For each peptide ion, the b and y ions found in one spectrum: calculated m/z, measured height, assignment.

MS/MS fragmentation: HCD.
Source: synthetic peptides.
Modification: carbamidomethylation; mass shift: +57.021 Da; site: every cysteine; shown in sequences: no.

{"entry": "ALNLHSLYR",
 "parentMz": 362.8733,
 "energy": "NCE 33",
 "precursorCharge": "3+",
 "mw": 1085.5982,
 "mzs": [175.119, 185.128, 338.182, 394.724, 451.266, 451.746, 508.288, 538.298, 675.357, 788.441, 902.484],
 "intensities": [390, 90, 680, 70, 150, 80, 30, 1000, 590, 90, 30],
 "assignment": ["y1+", "b2+", "y2+", "y6++", "y3+", "y7++", "y8++", "y4+", "y5+", "y6+", "y7+"]}

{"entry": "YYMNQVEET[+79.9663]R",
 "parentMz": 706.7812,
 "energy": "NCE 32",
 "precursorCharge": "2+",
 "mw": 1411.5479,
 "mzs": [175.119, 327.134, 614.218, 713.287, 955.388, 1086.429],
 "intensities": [280, 1000, 260, 320, 320, 520],
 "assignment": ["y1+", "b2+", "y4+", "y5+", "y7+", "y8+"]}

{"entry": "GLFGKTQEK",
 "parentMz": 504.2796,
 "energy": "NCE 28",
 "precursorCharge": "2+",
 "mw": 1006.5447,
 "mzs": [147.113, 171.113, 276.155, 318.181, 345.693, 419.227, 475.769, 503.298, 505.262, 604.345, 633.357, 690.378, 732.404, 837.446, 861.446],
 "intensities": [380, 240, 70, 60, 40, 1000, 80, 20, 160, 30, 100, 630, 100, 690, 250],
 "assignment": ["y1+", "b2+", "y2+", "b3+", "y6++", "y7++", "y8++", "b5+", "y4+", "b6+", "y5+", "y6+", "b7+", "y7+", "b8+"]}

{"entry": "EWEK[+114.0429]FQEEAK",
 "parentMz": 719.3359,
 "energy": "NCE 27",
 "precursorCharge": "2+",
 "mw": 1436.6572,
 "mzs": [147.113, 218.150, 316.129, 347.193, 476.235, 497.254, 561.775, 604.294, 654.815, 687.310, 751.362, 993.500, 1122.543],
 "intensities": [210, 360, 130, 160, 340, 180, 120, 440, 150, 50, 1000, 500, 640],
 "assignment": ["y1+", "y2+", "b2+", "y3+", "y4+", "y7++", "y8++", "y5+", "y9++", "b4+", "y6+", "y7+", "y8+"]}

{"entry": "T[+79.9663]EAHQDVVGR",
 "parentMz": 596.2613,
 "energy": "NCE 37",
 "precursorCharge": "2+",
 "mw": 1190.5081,
 "mzs": [175.119, 232.140, 405.714, 430.277, 441.233, 545.304, 673.363, 810.422, 881.459],
 "intensities": [380, 150, 1000, 370, 130, 510, 870, 480, 180],
 "assignment": ["y1+", "y2+", "y7++", "y4+", "y8++", "y5+", "y6+", "y7+", "y8+"]}

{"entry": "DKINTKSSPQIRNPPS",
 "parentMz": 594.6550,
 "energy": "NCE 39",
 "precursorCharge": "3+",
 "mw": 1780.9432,
 "mzs": [106.050, 203.103, 244.129, 300.155, 357.213, 394.219, 414.198, 437.735, 454.751, 471.256, 486.261, 541.783, 550.291, 570.299, 572.304, 605.831, 656.354, 683.383, 684.883, 700.399, 713.376, 741.905, 769.918, 790.431, 811.442, 874.463, 908.495, 995.527, 1082.559, 1099.574, 1210.654, 1311.702],
 "intensities": [57, 716, 670, 1000, 398, 23, 68, 23, 148, 125, 23, 23, 34, 330, 114, 102, 57, 466, 239, 68, 148, 670, 68, 45, 295, 68, 636, 330, 534, 34, 57, 34],
 "assignment": ["y1+", "y2+", "b2+", "y3+", "b3+", "b7++", "y4+", "b8++", "y8++", "b4+", "b9++", "y10++", "b10++", "y5+", "b5+", "y11++", "y12++", "y6+", "b12++", "b6+", "y13++", "b13++", "y14++", "b14++", "y7+", "b8+", "y8+", "y9+", "y10+", "b10+", "y11+", "y12+"]}

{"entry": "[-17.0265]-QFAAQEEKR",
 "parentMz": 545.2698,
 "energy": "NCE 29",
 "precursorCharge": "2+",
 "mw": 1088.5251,
 "mzs": [175.119, 259.108, 303.214, 330.145, 345.182, 380.701, 401.182, 416.220, 432.257, 489.754, 529.241, 561.299, 658.283, 689.358, 760.395, 831.432],
 "intensities": [330, 100, 670, 1000, 240, 720, 450, 680, 340, 50, 150, 810, 110, 540, 270, 80],
 "assignment": ["y1+", "b2+", "y2+", "b3+", "y5++", "y6++", "b4+", "y7++", "y3+", "y8++", "b5+", "y4+", "b6+", "y5+", "y6+", "y7+"]}

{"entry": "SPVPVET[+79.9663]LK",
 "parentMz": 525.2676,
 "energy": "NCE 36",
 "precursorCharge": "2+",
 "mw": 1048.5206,
 "mzs": [147.113, 185.092, 260.197, 284.160, 381.213, 383.691, 441.211, 570.253, 766.375, 865.443],
 "intensities": [110, 1000, 70, 220, 20, 140, 20, 40, 590, 40],
 "assignment": ["y1+", "b2+", "y2+", "b3+", "b4+", "y6++", "y3+", "y4+", "y6+", "y7+"]}

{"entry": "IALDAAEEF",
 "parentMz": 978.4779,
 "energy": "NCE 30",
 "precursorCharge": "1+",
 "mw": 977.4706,
 "mzs": [166.086, 185.128, 295.129, 413.239, 566.246, 684.356, 794.357, 813.399],
 "intensities": [100, 1000, 170, 330, 140, 170, 40, 70],
 "assignment": ["y1+", "b2+", "y2+", "b4+", "y5+", "b7+", "y7+", "b8+"]}

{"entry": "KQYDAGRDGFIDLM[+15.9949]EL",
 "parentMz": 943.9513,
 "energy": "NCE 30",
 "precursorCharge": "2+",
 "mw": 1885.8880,
 "mzs": [132.102, 257.161, 408.180, 420.224, 521.264, 535.251, 569.767, 606.288, 626.309, 636.291, 683.823, 740.365, 813.883, 819.411, 878.404, 879.904, 934.438, 991.459, 1138.528, 1224.593, 1251.612, 1281.614, 1352.651, 1366.639, 1467.678, 1479.723, 1630.742],
 "intensities": [45, 182, 545, 114, 205, 409, 114, 68, 114, 45, 1000, 705, 545, 91, 568, 68, 364, 45, 159, 68, 273, 91, 182, 455, 68, 68, 91],
 "assignment": ["y1+", "b2+", "y3+", "b3+", "y4+", "b4+", "b10++", "b5+", "b11++", "y5+", "b12++", "b13++", "b14++", "b7+", "b15++", "y15++", "b8+", "b9+", "b10+", "y10+", "b11+", "y11+", "y12+", "b12+", "y13+", "b13+", "y14+"]}